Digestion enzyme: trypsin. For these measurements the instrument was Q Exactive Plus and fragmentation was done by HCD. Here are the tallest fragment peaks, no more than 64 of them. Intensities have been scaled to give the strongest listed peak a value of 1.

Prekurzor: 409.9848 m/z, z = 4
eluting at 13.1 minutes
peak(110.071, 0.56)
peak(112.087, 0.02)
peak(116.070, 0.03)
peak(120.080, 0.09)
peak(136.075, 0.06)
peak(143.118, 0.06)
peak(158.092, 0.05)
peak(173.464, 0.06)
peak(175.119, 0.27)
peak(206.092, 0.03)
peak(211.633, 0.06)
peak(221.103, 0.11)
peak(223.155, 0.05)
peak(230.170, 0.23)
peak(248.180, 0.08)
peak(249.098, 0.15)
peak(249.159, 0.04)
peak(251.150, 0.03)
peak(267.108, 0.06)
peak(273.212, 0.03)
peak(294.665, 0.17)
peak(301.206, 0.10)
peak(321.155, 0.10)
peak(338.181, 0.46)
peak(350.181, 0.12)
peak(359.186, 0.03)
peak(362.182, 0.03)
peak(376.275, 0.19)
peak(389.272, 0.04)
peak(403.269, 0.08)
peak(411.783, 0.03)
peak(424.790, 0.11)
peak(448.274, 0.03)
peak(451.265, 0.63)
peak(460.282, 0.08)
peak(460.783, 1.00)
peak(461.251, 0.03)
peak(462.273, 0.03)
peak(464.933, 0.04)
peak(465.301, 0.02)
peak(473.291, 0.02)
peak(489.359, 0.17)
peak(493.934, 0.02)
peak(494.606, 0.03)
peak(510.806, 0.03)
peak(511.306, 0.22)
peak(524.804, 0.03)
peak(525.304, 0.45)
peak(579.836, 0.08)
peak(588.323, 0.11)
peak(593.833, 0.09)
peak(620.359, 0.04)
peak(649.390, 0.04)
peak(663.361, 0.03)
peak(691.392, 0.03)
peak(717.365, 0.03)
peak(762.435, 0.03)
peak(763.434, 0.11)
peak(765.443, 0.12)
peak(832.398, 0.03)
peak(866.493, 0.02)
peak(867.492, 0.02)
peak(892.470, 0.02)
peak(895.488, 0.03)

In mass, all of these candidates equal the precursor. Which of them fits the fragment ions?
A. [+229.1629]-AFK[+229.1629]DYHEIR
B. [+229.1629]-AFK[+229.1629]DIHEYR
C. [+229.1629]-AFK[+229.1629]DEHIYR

Answer: C

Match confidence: almost certain
Matched peaks: H immonium = 110.071 | R-17 immonium = 112.087 | F immonium = 120.080 | Y immonium = 136.075 | y(1)-17 = 158.092 | y(1) = 175.119 | internal HI-28 = 223.155 | cleaved tag = 230.170 | internal EH-18 = 249.098 | internal HI = 251.150 | internal EH = 267.108 | a(1) = 273.212 | y(4)^2 = 294.665 | b(1) = 301.206 | y(2)-17 = 321.155 | y(2) = 338.181 | y(5)-18^2 = 350.181 | y(5)^2 = 359.186 | b(3)^2 = 403.269 | b(2) = 448.274 | y(3) = 451.265 | b(4)^2 = 460.783 | internal K[+229.1629]D = 473.291 | b(5)^2 = 525.304 | y(4) = 588.323 | b(6)^2 = 593.833 | internal FK[+229.1629]D = 620.359 | y(5) = 717.365 | y(6) = 832.398